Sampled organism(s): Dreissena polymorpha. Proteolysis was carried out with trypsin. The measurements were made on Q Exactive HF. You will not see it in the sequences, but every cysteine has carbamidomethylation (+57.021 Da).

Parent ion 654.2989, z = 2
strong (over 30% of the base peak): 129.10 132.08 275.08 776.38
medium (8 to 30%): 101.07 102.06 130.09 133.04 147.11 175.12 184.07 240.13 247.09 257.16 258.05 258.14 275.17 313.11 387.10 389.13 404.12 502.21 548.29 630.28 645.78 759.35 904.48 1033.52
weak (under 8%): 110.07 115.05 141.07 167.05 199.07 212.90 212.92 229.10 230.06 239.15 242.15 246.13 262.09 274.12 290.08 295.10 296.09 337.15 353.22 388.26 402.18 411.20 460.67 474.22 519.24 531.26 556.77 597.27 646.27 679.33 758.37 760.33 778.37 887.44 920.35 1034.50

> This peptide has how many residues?
Length: 10 residues.

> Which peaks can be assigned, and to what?
101.07,Q immonium
102.06,E immonium
129.10,y1-18
130.09,y1-17
133.04,C(cam) immonium
147.11,y1
229.10,internal PM
242.15,internal LQ
246.13,internal CL-28
247.09,a2
257.16,y2-18
258.05,b2-17
258.14,y2-17
262.09,internal CE-28
274.12,internal CL
275.08,b2
275.17,y2
290.08,internal CE
387.10,b3-17
388.26,y3
389.13,internal PMC
402.18,internal CLQ
404.12,b3
460.67,b7^2
502.21,internal PMCL
531.26,y4-17
548.29,y4
597.27,y9^2
645.78,precursor-17^2
679.33,y5
759.35,y6-17
776.38,y6
887.44,y7-17
904.48,y7
920.35,b7
1033.52,y8

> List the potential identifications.
NCEKPMCLQK
How sure: 99%

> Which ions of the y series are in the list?
y1, y2, y3, y4, y5, y6, y7, y8 and y9.

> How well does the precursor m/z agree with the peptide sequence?
The expected m/z is 654.2989, making the error 0.0 ppm.

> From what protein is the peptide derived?
Uncharacterized protein (DPMN_152533, A0A9D4FJQ2), residues 378 to 387 (other genes whose proteins hold it: 1).